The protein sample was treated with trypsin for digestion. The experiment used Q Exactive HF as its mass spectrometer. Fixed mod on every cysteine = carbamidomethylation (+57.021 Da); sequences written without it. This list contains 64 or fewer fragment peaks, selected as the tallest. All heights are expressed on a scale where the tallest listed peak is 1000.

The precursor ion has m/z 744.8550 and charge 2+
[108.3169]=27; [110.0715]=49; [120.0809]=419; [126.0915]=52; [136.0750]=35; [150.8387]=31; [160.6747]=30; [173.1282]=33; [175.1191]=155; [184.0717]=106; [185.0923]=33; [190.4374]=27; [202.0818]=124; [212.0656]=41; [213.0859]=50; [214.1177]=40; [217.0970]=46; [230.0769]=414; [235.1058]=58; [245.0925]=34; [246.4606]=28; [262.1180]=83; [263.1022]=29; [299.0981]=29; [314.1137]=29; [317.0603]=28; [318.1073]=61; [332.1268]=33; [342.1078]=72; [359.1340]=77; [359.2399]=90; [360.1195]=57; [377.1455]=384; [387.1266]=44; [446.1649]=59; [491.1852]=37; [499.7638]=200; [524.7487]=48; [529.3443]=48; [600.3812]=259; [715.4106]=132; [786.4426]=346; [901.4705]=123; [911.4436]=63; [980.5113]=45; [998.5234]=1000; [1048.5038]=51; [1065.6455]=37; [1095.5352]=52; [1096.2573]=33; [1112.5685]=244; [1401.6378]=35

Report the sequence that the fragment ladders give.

Taking the precursor at m/z 744.8550 with its charge of 2+, we get a neutral mass of 1487.695 Da.

y series, read from the C-terminus, starting from water plus a proton (19.018):
y1 175.1191: +156.1013 = R
y3 359.2399: +184.1208 = possibly A + L/I (order not shown)
y? 529.3443: +170.1044 = possibly A + V, or G + L/I (order not shown)
y? 600.3812: +71.0369 = A
y? 715.4106: +115.0294 = D
y? 786.4426: +71.0320 = A
y? 901.4705: +115.0279 = D
y? 998.5234: +97.0529 = P
y? 1112.5685: +114.0451 = N
Delta mass, final y ion to intact peptide (MH+): 376.13 = residues left unassigned

b ladder as read from the N-terminus, with a proton (1.007) as the base:
b2 230.0769: +229.0696 = possibly D + N (order not shown)
b3 377.1455: +147.0686 = F
b4 491.1852: +114.0397 = N

These steps get as far as [229.0696 Da]FNPDADA[170.1044 Da][184.1208 Da]R, leaving the gaps open.

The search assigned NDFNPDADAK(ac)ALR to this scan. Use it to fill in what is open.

ND weighs 229.070, for the gap of 229.0696.
K(ac) weighs 170.106, for the gap of 170.1044.
AL weighs 184.121, for the gap of 184.1208.
Calculated mass 1487.700 Da; observed 1487.695 Da.

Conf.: 99%
Fragment assignments: [(120.0809, "imm. F"), (126.0915, "imm. K(ac)-NH3"), (175.1191, "y1"), (185.0923, "internal-PD-CO"), (202.0818, "a2"), (212.0656, "b2-H2O"), (213.0859, "internal-PD"), (230.0769, "b2"), (235.1058, "internal-DF-CO"), (262.1180, "internal-FN"), (263.1022, "internal-DF"), (359.1340, "b3-H2O"), (359.2399, "y3"), (360.1195, "b3-NH3"), (377.1455, "b3"), (491.1852, "b4"), (499.7638, "y9 2+"), (529.3443, "y4"), (600.3812, "y5"), (715.4106, "y6"), (786.4426, "y7"), (901.4705, "y8"), (980.5113, "y9-H2O"), (998.5234, "y9"), (1095.5352, "y10-NH3"), (1112.5685, "y10")]